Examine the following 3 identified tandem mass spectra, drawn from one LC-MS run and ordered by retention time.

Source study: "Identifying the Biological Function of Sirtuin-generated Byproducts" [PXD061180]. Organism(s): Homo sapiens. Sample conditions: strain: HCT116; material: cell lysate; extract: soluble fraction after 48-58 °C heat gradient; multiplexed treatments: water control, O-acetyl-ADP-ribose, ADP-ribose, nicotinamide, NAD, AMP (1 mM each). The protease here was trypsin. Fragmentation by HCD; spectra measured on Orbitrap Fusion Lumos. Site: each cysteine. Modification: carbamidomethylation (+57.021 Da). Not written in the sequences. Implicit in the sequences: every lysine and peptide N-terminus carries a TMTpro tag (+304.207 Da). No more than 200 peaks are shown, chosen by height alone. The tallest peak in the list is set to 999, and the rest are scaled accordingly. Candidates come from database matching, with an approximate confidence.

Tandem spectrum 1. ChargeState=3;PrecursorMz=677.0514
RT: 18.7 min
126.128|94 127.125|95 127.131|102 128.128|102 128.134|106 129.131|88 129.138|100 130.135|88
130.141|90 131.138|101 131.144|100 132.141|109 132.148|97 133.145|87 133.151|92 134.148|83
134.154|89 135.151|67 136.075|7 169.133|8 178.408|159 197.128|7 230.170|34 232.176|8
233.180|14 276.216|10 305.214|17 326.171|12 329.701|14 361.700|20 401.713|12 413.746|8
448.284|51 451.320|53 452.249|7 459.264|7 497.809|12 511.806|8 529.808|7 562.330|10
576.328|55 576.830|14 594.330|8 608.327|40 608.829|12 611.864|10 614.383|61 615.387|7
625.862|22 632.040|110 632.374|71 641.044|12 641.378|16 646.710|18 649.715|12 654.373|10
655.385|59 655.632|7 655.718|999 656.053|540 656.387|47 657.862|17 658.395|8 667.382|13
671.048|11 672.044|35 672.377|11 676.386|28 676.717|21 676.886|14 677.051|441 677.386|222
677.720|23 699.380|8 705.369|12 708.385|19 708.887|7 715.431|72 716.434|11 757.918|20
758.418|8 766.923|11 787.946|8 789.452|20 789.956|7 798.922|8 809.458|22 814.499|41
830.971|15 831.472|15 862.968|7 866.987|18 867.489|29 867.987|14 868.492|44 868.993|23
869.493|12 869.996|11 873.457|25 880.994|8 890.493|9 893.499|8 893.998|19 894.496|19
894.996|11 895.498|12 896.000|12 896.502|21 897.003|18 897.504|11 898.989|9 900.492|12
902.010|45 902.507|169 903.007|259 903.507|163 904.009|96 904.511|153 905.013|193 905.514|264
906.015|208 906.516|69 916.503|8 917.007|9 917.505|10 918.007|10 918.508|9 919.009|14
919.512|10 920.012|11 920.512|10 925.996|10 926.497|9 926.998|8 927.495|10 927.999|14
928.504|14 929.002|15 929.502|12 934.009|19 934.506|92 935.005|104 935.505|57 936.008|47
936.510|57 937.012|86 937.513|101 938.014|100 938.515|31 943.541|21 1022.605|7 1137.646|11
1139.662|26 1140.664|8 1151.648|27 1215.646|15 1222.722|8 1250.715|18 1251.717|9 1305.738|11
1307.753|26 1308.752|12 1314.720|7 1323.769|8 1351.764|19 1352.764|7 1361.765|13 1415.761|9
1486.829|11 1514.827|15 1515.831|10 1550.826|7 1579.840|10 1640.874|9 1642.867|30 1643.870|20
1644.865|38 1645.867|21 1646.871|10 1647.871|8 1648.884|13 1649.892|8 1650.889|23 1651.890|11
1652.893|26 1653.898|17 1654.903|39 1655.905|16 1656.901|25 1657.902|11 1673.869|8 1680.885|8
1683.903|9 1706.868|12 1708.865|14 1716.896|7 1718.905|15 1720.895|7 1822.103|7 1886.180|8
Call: M[Oxidation]NRPAPVEVTYK
Match probability: 0.90
Could also be: none
Molecular formula: C78[13C]14H151N19[15N]4O25S
Precursor mass error: +0.0 ppm
Residues the ladder does not order: N2-R3, P4-A5, P6-V7
Ion assignments: 126.128 [reporter]; 127.125 [reporter]; 127.131 [reporter]; 128.128 [reporter]; 128.134 [reporter]; 129.131 [reporter]; 129.138 [reporter]; 130.135 [reporter]; 130.141 [reporter]; 131.138 [reporter]; 131.144 [reporter]; 132.141 [reporter]; 132.148 [reporter]; 133.145 [reporter]; 133.151 [reporter]; 134.148 [reporter]; 134.154 [reporter]; 135.151 [reporter]; 136.075 [Y immonium]; 305.214 [tag ion]; 361.700 [b3++]; 401.713 [b4-NH3++]; 451.320 [y1]; 452.249 [b1]; 608.327 [b8++]; 608.829 [b8++ 13C]; 614.383 [y2]; 615.387 [y2 13C]; 655.718 [prec-CH4SO+++]; 656.053 [prec-CH4SO+++ 13C]; 656.387 [prec-CH4SO+++ 13C2]; 657.862 [b9++]; 658.395 [b3-CH4SO]; 671.048 [prec-H2O+++]; 677.051 [prec+++]; 677.386 [prec+++ 13C]; 677.720 [prec+++ 13C2]; 699.380 [b10-H2O++]; 705.369 [b3-NH3]; 708.385 [b10++]; 708.887 [b10++ 13C]; 715.431 [y3]; 716.434 [y3 13C]; 789.452 [y11++]; 789.956 [y11++ 13C]; 814.499 [y4]; 873.457 [b5-NH3]; 943.541 [y5]; 1022.605 [b7-CH4SO]; 1139.662 [y7]; 1140.664 [y7 13C]; 1151.648 [b8-CH4SO]; 1215.646 [b8]; 1250.715 [b9-CH4SO]; 1251.717 [b9-CH4SO 13C]; 1307.753 [y9]; 1308.752 [y9 13C]; 1314.720 [b9]; 1351.764 [b10-CH4SO]; 1352.764 [b10-CH4SO 13C]; 1415.761 [b10]; 1514.827 [b11-CH4SO]; 1515.831 [b11-CH4SO 13C]

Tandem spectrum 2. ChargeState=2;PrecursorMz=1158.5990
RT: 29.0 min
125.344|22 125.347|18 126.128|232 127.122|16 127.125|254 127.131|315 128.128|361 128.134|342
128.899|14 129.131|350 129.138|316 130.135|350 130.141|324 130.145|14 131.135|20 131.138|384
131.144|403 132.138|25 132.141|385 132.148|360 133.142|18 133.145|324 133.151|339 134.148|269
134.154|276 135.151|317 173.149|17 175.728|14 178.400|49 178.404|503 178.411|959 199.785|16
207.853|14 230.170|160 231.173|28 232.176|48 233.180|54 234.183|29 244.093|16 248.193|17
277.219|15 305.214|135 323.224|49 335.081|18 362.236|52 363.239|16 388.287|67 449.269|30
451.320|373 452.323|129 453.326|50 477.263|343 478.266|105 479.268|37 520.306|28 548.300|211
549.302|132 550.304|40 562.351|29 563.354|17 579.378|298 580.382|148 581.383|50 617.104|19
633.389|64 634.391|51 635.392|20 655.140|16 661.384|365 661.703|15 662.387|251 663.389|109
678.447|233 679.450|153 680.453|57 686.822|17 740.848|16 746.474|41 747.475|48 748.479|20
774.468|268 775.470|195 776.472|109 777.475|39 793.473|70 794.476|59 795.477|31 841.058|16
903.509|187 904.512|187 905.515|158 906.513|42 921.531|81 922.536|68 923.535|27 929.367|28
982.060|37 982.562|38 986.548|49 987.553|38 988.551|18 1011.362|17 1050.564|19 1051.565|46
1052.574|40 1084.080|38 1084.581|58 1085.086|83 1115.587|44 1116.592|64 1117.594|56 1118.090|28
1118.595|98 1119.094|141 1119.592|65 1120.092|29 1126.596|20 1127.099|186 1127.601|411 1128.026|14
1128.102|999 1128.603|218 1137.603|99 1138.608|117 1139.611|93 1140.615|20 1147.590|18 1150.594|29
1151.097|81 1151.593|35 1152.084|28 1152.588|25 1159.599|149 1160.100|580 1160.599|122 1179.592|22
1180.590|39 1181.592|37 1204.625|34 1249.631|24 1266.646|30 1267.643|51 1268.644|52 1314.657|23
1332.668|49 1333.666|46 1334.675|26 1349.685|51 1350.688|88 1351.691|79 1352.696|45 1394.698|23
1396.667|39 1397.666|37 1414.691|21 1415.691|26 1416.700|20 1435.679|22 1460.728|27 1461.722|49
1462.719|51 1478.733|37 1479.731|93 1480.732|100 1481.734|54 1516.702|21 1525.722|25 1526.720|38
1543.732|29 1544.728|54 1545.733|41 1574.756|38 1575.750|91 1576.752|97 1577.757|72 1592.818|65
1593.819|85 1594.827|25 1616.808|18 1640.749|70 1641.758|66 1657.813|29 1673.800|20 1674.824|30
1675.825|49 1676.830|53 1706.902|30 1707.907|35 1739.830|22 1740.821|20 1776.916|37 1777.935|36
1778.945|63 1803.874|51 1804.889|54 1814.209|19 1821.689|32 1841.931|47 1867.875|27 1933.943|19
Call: GDALIEM[Oxidation]ESEQDVQK
Match probability: 0.99
Could also be: none
Molecular formula: C85[13C]14H164N20[15N]4O36S
Precursor mass error: +1.0 ppm
Residues the ladder does not order: S9-E10
Ion assignments: 126.128 [reporter]; 127.122 [reporter]; 127.125 [reporter]; 127.131 [reporter]; 128.128 [reporter]; 128.134 [reporter]; 129.131 [reporter]; 129.138 [reporter]; 130.135 [reporter]; 130.141 [reporter]; 130.145 [reporter]; 131.135 [reporter]; 131.138 [reporter]; 131.144 [reporter]; 132.138 [reporter]; 132.141 [reporter]; 132.148 [reporter]; 133.142 [reporter]; 133.145 [reporter]; 133.151 [reporter]; 134.148 [reporter]; 134.154 [reporter]; 135.151 [reporter]; 305.214 [tag ion]; 362.236 [b1]; 363.239 [b1 13C]; 449.269 [a2]; 451.320 [y1]; 452.323 [y1 13C]; 453.326 [y1 13C2]; 477.263 [b2]; 478.266 [b2 13C]; 479.268 [b2 13C2]; 520.306 [a3]; 548.300 [b3]; 549.302 [b3 13C]; 550.304 [b3 13C2]; 562.351 [y2-NH3]; 563.354 [y2-NH3 13C]; 579.378 [y2]; 580.382 [y2 13C]; 581.383 [y2 13C2]; 633.389 [a4]; 634.391 [a4 13C]; 635.392 [a4 13C2]; 661.384 [b4]; 662.387 [b4 13C]; 663.389 [b4 13C2]; 678.447 [y3]; 679.450 [y3 13C]; 680.453 [y3 13C2]; 746.474 [a5]; 774.468 [b5]; 775.470 [b5 13C]; 776.472 [b5 13C2]; 777.475 [b5 13C3]; 793.473 [y4]; 794.476 [y4 13C]; 795.477 [y4 13C2]; 903.509 [b6]; 904.512 [y5-NH3]; 905.515 [y5-NH3 13C]; 906.513 [y5-NH3 13C2]; 921.531 [y5]; 922.536 [y5 13C]; 923.535 [y5 13C2]; 986.548 [b7-CH4SO]; 987.553 [b7-CH4SO 13C]; 988.551 [b7-CH4SO 13C2]; 1115.587 [b8-CH4SO]; 1126.596 [prec-CH4SO++]; 1137.603 [y7]; 1138.608 [y7 13C]; 1139.611 [y7 13C2]; 1140.615 [y7 13C3]; 1151.593 [a8]; 1152.588 [a8 13C]; 1179.592 [b8]; 1249.631 [y8-NH3]; 1266.646 [y8]; 1349.685 [y9-CH4SO]; 1396.667 [y9-NH3]; 1397.666 [y9-NH3 13C]; 1478.733 [y10-CH4SO]; 1574.756 [b12-CH4SO]

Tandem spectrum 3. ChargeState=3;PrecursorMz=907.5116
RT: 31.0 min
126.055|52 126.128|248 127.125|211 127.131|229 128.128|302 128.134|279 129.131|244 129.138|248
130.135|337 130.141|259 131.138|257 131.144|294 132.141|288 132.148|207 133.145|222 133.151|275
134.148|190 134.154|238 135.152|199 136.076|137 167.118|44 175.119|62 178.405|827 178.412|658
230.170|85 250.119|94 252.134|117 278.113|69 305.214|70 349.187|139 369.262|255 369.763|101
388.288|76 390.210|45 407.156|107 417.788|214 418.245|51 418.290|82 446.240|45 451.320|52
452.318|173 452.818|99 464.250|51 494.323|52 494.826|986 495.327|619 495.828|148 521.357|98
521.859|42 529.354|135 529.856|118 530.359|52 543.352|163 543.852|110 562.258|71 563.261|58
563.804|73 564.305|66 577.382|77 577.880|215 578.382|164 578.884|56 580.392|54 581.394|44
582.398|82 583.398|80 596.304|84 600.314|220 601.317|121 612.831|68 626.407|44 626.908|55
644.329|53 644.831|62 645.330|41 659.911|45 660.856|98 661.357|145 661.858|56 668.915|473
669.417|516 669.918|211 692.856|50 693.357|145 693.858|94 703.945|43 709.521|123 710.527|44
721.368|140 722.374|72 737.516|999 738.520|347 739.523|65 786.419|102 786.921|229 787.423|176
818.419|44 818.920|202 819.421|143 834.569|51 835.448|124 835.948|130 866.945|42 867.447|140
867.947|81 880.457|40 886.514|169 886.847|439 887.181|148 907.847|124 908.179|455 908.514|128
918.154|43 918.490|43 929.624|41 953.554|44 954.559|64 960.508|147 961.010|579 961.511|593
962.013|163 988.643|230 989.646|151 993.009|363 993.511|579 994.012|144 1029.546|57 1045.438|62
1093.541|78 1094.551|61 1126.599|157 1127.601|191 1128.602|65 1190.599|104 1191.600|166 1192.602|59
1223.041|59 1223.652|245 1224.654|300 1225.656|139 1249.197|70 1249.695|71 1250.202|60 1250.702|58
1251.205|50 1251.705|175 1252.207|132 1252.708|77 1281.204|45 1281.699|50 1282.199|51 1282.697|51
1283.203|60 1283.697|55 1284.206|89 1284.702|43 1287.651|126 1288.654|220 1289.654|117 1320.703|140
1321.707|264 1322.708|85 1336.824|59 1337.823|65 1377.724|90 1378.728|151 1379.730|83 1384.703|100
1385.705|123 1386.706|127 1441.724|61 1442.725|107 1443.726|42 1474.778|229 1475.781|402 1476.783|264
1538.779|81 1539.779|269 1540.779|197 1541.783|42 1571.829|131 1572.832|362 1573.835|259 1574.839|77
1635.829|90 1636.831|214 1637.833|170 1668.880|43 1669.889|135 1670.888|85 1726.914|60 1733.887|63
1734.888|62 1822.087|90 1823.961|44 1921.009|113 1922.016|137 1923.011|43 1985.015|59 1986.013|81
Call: KPPGPPPGPPPPQVVQM[Oxidation]YGR
Match probability: 0.99
Could also be: none
Molecular formula: C113[13C]14H200N28[15N]4O31S
Precursor mass error: +0.0 ppm
Residues the ladder does not order: P3-G4, P12-G19
Ion assignments: 126.128 [reporter]; 127.125 [reporter]; 127.131 [reporter]; 128.128 [reporter]; 128.134 [reporter]; 129.131 [reporter]; 129.138 [reporter]; 130.135 [reporter]; 130.141 [reporter]; 131.138 [reporter]; 131.144 [reporter]; 132.141 [reporter]; 132.148 [reporter]; 133.145 [reporter]; 133.151 [reporter]; 134.148 [reporter]; 134.154 [reporter]; 135.152 [reporter]; 136.076 [Y immonium]; 175.119 [y1]; 252.134 [int(PPG)]; 305.214 [tag ion]; 349.187 [int(PPGP)]; 369.262 [b1++]; 369.763 [b1++ 13C]; 417.788 [b2++]; 418.290 [b2++ 13C]; 446.240 [int(PPGPP)]; 494.826 [b4++]; 495.327 [b4++ 13C]; 495.828 [b4++ 13C2]; 543.352 [b5++]; 543.852 [b5++ 13C]; 644.329 [y11++]; 644.831 [y11++ 13C]; 645.330 [y11++ 13C2]; 659.911 [b8-H2O++]; 660.856 [y12-CH4SO++]; 661.357 [y12-CH4SO++ 13C]; 661.858 [y12-CH4SO++ 13C2]; 668.915 [b8++]; 669.417 [b8++ 13C]; 669.918 [b8++ 13C2]; 692.856 [y12++]; 709.521 [a1]; 710.527 [a1 13C]; 721.368 [y13++]; 737.516 [b1]; 738.520 [b1 13C]; 739.523 [b1 13C2]; 786.419 [y15-CH4SO++]; 818.419 [y15++]; 834.569 [b2]; 866.945 [y16++]; 988.643 [b4]; 989.646 [b4 13C]; 1029.546 [y9-CH4SO]; 1093.541 [y9]; 1094.551 [y9 13C]; 1126.599 [y10-CH4SO]; 1127.601 [y10-CH4SO 13C]; 1128.602 [y10-CH4SO 13C2]; 1190.599 [y10]; 1223.652 [y11-CH4SO]; 1224.654 [y11-CH4SO 13C]; 1225.656 [y11-CH4SO 13C2]; 1287.651 [y11]; 1320.703 [y12-CH4SO]; 1336.824 [b8]; 1337.823 [b8 13C]; 1377.724 [y13-CH4SO]; 1378.728 [y13-CH4SO 13C]; 1379.730 [y13-CH4SO 13C2]; 1384.703 [y12]; 1385.705 [y12 13C]; 1386.706 [y12 13C2]; 1441.724 [y13]; 1442.725 [y13 13C]; 1443.726 [y13 13C2]; 1474.778 [y14-CH4SO]; 1475.781 [y14-CH4SO 13C]; 1476.783 [y14-CH4SO 13C2]; 1538.779 [y14]; 1571.829 [y15-CH4SO]; 1635.829 [y15]; 1668.880 [y16-CH4SO]